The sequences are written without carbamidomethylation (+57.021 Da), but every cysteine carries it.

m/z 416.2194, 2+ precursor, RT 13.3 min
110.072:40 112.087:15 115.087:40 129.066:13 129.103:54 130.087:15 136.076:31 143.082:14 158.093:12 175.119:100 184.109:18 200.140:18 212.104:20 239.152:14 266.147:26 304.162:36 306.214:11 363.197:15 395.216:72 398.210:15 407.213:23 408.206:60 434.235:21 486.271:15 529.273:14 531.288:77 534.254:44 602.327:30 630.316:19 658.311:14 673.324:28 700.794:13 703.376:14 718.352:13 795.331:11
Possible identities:
* QTAPASTR	confident
Modifications: none
Molecular formula: C33H58N12O13
Cleavages seen: 6 of 7
Precursor neutral mass: 830.424 Da
Cleavage: one end was not made by the enzyme
Assigned peaks:
m/z 112.09: Imm-R-NH3
m/z 158.09: y1-NH3
m/z 175.12: y1
m/z 212.10: b2-H2O
m/z 266.15: y5²⁺
m/z 363.20: y3
m/z 407.21: prec-H2O²⁺
m/z 434.24: y4
m/z 531.29: y5
m/z 602.33: y6
m/z 703.38: y7

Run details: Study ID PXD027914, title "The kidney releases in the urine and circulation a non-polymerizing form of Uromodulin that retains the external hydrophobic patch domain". Organism(s): Homo sapiens. The sample: material: urine; method: Orbitrap Exploris 480, FAIMS 3 compensation voltages, 180 min gradient. The sample was digested using trypsin. Fragmentation type: HCD.